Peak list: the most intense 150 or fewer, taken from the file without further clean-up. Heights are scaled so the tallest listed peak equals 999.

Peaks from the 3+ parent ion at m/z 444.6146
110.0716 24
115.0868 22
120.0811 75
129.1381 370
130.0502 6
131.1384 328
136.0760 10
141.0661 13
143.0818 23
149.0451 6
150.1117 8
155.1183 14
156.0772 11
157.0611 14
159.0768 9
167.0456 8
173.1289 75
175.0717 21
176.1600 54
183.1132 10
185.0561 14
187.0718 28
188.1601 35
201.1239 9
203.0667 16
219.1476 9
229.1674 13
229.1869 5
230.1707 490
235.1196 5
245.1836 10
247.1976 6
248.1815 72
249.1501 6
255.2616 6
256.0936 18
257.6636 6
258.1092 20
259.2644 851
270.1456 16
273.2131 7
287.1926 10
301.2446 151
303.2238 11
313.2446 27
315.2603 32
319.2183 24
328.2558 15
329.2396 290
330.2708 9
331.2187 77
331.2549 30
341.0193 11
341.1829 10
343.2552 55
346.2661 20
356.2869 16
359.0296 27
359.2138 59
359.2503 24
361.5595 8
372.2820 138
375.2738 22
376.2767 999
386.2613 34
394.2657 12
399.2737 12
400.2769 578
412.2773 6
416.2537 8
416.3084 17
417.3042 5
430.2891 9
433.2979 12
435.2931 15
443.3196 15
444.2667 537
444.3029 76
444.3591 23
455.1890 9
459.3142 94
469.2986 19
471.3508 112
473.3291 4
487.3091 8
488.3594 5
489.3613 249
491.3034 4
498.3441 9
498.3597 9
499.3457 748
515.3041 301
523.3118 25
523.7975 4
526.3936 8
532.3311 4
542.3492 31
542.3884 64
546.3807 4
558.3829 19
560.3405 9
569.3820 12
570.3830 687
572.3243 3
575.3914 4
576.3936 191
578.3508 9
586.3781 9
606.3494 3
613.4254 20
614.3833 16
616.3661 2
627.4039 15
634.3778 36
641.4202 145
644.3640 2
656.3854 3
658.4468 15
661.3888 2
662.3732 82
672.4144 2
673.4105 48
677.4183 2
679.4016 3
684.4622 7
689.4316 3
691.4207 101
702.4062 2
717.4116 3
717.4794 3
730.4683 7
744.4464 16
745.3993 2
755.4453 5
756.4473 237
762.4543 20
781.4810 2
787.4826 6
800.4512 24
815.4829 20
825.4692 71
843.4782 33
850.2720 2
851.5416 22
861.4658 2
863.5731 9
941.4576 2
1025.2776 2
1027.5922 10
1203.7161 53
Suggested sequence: (tmt)-VAVAAN(deam)SLK(tmt)
How sure: almost certain, 99%
Mods: a TMT 6/10/11-plex tag on the N-terminus, deamidation on N6 and a TMT 6/10/11-plex tag on K9 | Chemical formula: C54[13C]8H108N12[15N]2O17 | Theoretical neutral mass: 1330.8226 Da | Error: -0.5 ppm | Matched intensity: 65% | Cleavages seen: 8 of 8 | From protein: DNA-directed RNA polymerase subunit beta' (rpoC, P37871) | Precursor neutral mass: 1330.822 Da
Matched peaks:
376.2767: y1
489.3613: y2
245.1836: y2(2+)
576.3936: y3
691.4207: y4
762.4543: y5
329.2396: b1
400.2769: b2
499.3457: b3
570.3830: b4
641.4202: b5
756.4473: b6
843.4782: b7
359.2503: y1-NH3
558.3829: y3-H2O
673.4105: y4-H2O
744.4464: y5-H2O
815.4829: y6-H2O
825.4692: b7-H2O
301.2446: a1
372.2820: a2
471.3508: a3
542.3884: a4
613.4254: a5
115.0868: int. AA-CO
143.0818: int. AA
159.0768: int. AN(deam)-CO
173.1289: int. SL-CO
175.0717: int. N(deam)S-CO
183.1132: int. SL-H2O
185.0561: int. N(deam)S-H2O
187.0718: int. AN(deam)
201.1239: int. SL
203.0667: int. N(deam)S
258.1092: int. AAN(deam)
230.1707: cleaved tag
129.1381: tag reporter
131.1384: tag reporter

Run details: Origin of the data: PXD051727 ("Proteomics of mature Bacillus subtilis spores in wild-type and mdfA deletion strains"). The sample is from Bacillus subtilis PY79. Conditions of this sample: strain: PY79; material: mature spores; extract: high pH reversed-phase peptide fraction; fraction: 5. Protease: trypsin. Measurements were performed with Orbitrap Fusion as the instrument.